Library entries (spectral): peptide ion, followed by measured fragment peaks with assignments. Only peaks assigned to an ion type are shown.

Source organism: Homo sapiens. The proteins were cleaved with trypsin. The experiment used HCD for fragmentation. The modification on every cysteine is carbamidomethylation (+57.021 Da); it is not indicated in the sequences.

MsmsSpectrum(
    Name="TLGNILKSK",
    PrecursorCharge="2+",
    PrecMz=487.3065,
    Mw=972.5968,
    mz=[129.102,130.087,147.113,172.071,187.144,215.139,216.134,234.145,242.186,244.166,272.161,285.155,344.230,362.240,380.237,386.204,398.240,436.782,475.324,478.299,499.290,588.410,702.450,741.462,742.450,759.472,872.563],
    int=[0.186,0.035,0.046,0.039,1.000,0.198,0.024,0.089,0.050,0.057,0.034,0.152,0.022,0.095,0.066,0.024,0.072,0.071,0.120,0.038,0.026,0.061,0.069,0.025,0.077,0.780,0.028],
    label=["y1-H2O","y1-NH3","y1","int. GN","a2","b2","y2-H2O","y2","int. LK","a3","b3","int. LGN","y3-H2O","y3","y7++","b4","int. LGNI","y8++","y4","precursor-H2O++","b5","y5","y6","y7-H2O","y7-NH3","y7","y8"]
)
Confidence: 99%

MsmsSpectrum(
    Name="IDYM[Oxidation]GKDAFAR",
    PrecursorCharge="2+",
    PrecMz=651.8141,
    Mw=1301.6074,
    mz=[136.076,175.120,201.124,219.115,229.118,246.157,311.107,382.708,392.184,393.226,424.227,456.227,464.266,505.758,537.758,563.274,579.293,586.760,595.273,619.815,642.808,707.387,764.409,839.366,847.448,911.447,1010.507,1074.516],
    int=[0.391,0.156,0.099,0.033,0.169,0.034,0.074,0.031,0.157,0.034,0.131,0.200,0.235,0.534,0.827,0.298,0.211,0.041,0.479,1.000,0.070,0.116,0.835,0.035,0.260,0.136,0.153,0.045],
    label=["imm Y","y1","a2","int. AF","b2","y2","int. YM[Oxidation]","y7++","b3","y3","y8-CH4SO++","y8++","y4","y9-CH4SO++","y9++","y10-CH4SO++","y5","y10-NH3++","y10++","precursor-CH4SO++","precursor-H2O++","y6","y7","b7","y8-CH4SO","y8","y9-CH4SO","y9"]
)
Confidence: 99%

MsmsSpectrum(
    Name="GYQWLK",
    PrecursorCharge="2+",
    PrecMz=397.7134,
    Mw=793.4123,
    mz=[129.102,130.086,136.076,147.113,159.092,193.097,221.092,242.186,260.197,272.175,287.150,292.130,300.171,315.145,349.150,360.690,369.203,428.229,446.276,535.232,556.325,557.311,574.335],
    int=[0.089,0.119,0.777,0.193,0.022,1.000,0.094,0.025,0.143,0.059,0.080,0.024,0.021,0.080,0.032,0.011,0.011,0.070,0.137,0.012,0.181,0.362,0.213],
    label=["y1-H2O","y1-NH3","imm Y","y1","imm W","a2","b2","y2-H2O","y2","int. WL-CO","int. QW-CO","int. YQ","int. WL","int. QW","b3","y5-NH3++","y5++","int. QWL","y3","b4","y4-H2O","y4-NH3","y4"]
)
Confidence: 98%

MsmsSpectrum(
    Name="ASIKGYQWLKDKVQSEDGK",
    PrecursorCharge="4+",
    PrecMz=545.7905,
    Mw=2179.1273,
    mz=[129.102,130.087,131.082,136.076,147.113,159.091,173.128,186.124,201.123,204.134,319.161,535.235,541.285,541.538,541.785,567.293,594.299,620.343,623.838,624.336,636.999,646.270,659.677,716.874,717.374,748.401,762.363,890.943,934.479,1005.482],
    int=[1.000,0.104,0.103,0.146,0.144,0.349,0.099,0.060,0.110,0.669,0.095,0.214,0.109,0.191,0.112,0.240,0.198,0.090,0.117,0.140,0.281,0.057,0.201,0.097,0.116,0.187,0.106,0.114,0.093,0.128],
    label=["y1-H2O","y1-NH3","a2","imm Y","y1","imm W","int. SI-CO","y2-H2O","int. SI","y2","y3","y5","precursor-H2O++++","precursor-NH3++++","precursor-NH3++++ iso1","y10++","y15+++","b6","y11++","y11++ iso1","y16+++","y6-NH3","b17+++","y12++","y12++ iso1","b7","y7","y15++","b8","y9"]
)
Confidence: 99%

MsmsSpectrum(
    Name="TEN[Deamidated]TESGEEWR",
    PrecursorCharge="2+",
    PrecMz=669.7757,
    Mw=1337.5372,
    mz=[175.119,187.071,189.086,199.072,203.102,213.087,217.081,231.097,328.113,344.171,346.125,361.198,429.162,490.239,619.284,676.304,763.336,874.370,892.379,975.415,993.426,1090.448,1108.455],
    int=[0.181,0.067,0.079,0.102,1.000,0.108,0.112,0.637,0.140,0.052,0.092,0.617,0.059,0.251,0.074,0.499,0.949,0.127,0.591,0.076,0.411,0.110,0.737],
    label=["y1","int. GE","int. N[Deamidated]T-CO","int. N[Deamidated]T-H2O","a2","b2-H2O","int. N[Deamidated]T","b2","b3-H2O","y2-NH3","b3","y2","b4-H2O","y3","y4","y5","y6","y7-H2O","y7","y8-H2O","y8","y9-H2O","y9"]
)
Confidence: 99%